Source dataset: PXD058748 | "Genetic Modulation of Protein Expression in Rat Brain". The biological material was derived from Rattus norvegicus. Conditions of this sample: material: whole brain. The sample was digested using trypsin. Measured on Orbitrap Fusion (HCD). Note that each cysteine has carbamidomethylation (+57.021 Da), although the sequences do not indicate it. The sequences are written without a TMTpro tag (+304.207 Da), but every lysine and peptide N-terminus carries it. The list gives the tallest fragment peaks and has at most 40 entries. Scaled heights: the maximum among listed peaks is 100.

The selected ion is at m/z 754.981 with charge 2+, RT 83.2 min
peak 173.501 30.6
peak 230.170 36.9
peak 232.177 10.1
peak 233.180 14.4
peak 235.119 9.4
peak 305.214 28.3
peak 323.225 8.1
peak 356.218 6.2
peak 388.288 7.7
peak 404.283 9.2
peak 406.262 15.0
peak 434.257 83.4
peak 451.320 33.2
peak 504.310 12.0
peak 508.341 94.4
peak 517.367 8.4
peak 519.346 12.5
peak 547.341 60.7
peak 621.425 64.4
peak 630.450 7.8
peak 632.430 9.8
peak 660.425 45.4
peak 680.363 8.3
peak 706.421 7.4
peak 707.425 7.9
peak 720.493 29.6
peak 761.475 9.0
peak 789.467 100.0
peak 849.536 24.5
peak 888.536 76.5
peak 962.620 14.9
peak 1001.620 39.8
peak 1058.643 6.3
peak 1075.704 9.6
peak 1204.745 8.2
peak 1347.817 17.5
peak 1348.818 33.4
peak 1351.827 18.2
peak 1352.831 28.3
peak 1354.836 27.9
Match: ELLEVIGK
Confidence: 99%
Modifications: only the fixed ones
Calculated mass: 1507.9471 Da
Backbone bonds with an ion: 7 of 7
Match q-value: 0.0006
Source protein: Ankyrin repeat and MYND domain-containing protein 2 (Ankmy2, A0A0G2K8N6)
Organism: Rattus norvegicus
Precursor neutral mass: 1507.947 Da
Order not fixed by the main ion series: none
Fragment matches:
ion	m/z
intact tag	305.214
int. LLE	356.218
a1	406.262
b1	434.257
y1	451.320
y2	508.341
a2	519.346
b2	547.341
y3	621.425
a3	632.430
b3	660.425
y4	720.493
a4	761.475
b4	789.467
y5	849.536
b5	888.536
y6	962.620
b6	1001.620
b7	1058.643
y7	1075.704